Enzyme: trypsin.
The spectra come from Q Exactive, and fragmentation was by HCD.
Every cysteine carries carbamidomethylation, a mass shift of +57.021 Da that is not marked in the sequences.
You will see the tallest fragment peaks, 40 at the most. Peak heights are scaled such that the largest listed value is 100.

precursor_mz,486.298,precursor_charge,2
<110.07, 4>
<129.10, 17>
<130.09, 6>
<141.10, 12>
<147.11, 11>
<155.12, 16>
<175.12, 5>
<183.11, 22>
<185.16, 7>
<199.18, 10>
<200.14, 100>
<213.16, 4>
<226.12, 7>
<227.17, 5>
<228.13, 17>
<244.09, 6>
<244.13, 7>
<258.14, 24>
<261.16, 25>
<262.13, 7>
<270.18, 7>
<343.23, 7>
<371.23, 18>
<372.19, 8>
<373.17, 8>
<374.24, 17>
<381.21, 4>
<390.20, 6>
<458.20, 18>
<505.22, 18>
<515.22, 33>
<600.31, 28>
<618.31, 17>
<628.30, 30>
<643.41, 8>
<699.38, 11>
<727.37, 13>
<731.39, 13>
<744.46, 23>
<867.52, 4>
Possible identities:
1) NITGVIINK (prob. 99%)
Molecular formula: C43H78N12O13
Matched intensity: 47%
Backbone bonds with an ion: 5 of 8
Interpreted peaks: 200.14 [a2]; 261.16 [y2]; 258.14 [int. TGV]; 744.46 [y7]; 371.23 [int. ITGV]; 129.10 [y1-H2O]; 374.24 [y3]; 228.13 [b2]; 147.11 [y1]; 643.41 [y6]; 244.13 [y2-NH3]; 270.18 [int. GVI]; 130.09 [y1-NH3]